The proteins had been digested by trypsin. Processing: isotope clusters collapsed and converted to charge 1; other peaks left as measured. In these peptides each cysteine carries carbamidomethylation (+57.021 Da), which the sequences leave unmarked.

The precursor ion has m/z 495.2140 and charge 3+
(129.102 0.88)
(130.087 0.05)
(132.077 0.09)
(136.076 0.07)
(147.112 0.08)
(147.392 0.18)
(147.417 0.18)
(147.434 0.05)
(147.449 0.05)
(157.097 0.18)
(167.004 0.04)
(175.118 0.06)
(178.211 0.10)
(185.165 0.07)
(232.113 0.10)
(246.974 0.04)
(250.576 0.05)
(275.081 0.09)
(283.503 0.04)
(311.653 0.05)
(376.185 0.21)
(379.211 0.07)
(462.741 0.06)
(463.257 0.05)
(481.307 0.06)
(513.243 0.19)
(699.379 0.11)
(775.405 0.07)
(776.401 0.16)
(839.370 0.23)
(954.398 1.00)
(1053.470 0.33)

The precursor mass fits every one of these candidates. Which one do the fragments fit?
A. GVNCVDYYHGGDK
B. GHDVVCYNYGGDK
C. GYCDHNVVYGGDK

A, peptide GVNCVDYYHGGDK. A count of matched b and y ions gives 7 for A, 2 for B and 2 for C.

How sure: firm
Fragment matches: 129.102 is a2 | 130.087 is y1-NH3 | 136.076 is Y immonium | 147.112 is y1 | 157.097 is b2 | 275.081 is int NC | 376.185 is y4 | 513.243 is y5 | 839.370 is y7 | 954.398 is y8 | 1053.470 is y9